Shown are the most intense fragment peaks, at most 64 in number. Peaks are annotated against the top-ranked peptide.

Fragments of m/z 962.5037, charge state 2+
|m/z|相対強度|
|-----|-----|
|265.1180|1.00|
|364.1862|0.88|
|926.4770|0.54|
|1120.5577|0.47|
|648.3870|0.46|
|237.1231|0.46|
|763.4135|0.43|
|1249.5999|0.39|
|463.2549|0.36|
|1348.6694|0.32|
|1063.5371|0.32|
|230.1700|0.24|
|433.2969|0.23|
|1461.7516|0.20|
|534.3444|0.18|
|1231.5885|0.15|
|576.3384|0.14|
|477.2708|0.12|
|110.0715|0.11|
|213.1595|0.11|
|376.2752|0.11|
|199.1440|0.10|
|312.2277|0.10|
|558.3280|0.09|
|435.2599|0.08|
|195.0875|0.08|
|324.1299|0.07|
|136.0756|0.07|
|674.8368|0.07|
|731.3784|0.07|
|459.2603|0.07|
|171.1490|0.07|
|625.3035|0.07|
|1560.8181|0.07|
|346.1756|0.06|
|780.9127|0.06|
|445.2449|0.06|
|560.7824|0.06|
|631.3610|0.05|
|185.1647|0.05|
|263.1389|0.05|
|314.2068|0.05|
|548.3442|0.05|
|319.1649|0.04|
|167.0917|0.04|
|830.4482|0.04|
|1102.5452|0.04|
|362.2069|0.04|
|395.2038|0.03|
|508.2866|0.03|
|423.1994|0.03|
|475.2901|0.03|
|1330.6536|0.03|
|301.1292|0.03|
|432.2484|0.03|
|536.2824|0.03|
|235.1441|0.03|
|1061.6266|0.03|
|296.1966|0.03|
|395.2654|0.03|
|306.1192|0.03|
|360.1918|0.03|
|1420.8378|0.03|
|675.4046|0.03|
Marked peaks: 110.0715 Imm-H; 136.0756 Imm-Y; 167.0917 internal-GH-CO; 171.1490 internal-VV-CO; 185.1647 internal-VL-CO; 195.0875 internal-GH; 199.1440 internal-VV; 213.1595 internal-VL; 230.1700 whole tag; 235.1441 internal-YV-CO; 237.1231 a2; 263.1389 internal-YV; 265.1180 b2; 301.1292 internal-HY; 306.1192 internal-EGH-H2O; 312.2277 internal-VVL; 324.1299 internal-EGH; 346.1756 b3-H2O; 362.2069 internal-YVV; 364.1862 b3; 376.2752 y1; 423.1994 internal-VEGH; 433.2969 y2; 435.2599 a4; 445.2449 b4-H2O; 463.2549 b4; 475.2901 internal-YVVL; 534.3444 y3; 548.3442 a5; 558.3280 b5-H2O; 560.7824 y8²⁺; 576.3384 b5; 625.3035 y9²⁺; 631.3610 y4-NH3; 648.3870 y4; 674.8368 y10²⁺; 675.4046 b6; 731.3784 y11²⁺; 763.4135 y5; 780.9127 y12²⁺; 830.4482 y13²⁺; 926.4770 y6; 1063.5371 y7; 1102.5452 y8-H2O; 1120.5577 y8; 1231.5885 y9-H2O; 1249.5999 y9; 1330.6536 y10-H2O; 1348.6694 y10; 1461.7516 y11; 1560.8181 y12
Rank 1: TYVVLVEGHYDNTGK(tmt)
Confidence: firm, 99%
Modified residues: a TMT 6/10/11-plex tag on K15
Chemical formula: C84[13C]4H135N20[15N]O27
Theoretical neutral mass: 1922.9941 Da
Mass error: -0.6 ppm
Matched intensity: 94%
Backbone bonds with an ion: 13 of 14
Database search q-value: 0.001
Source protein: Clumping factor B (clfB, Q99R07)
Residues: 484-498
Taxon: Staphylococcus aureus
Neutral mass: 1922.993 Da
Stretches of unproven order: T1-Y2

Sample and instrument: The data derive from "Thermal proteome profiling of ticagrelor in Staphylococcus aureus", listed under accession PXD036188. Origin (species): Staphylococcus aureus. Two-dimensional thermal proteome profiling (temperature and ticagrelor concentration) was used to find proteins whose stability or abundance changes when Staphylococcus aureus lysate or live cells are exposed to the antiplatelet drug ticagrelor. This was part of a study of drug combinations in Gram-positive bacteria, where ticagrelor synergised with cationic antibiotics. Peptides were produced with trypsin as the protease. Spectra from Q Exactive.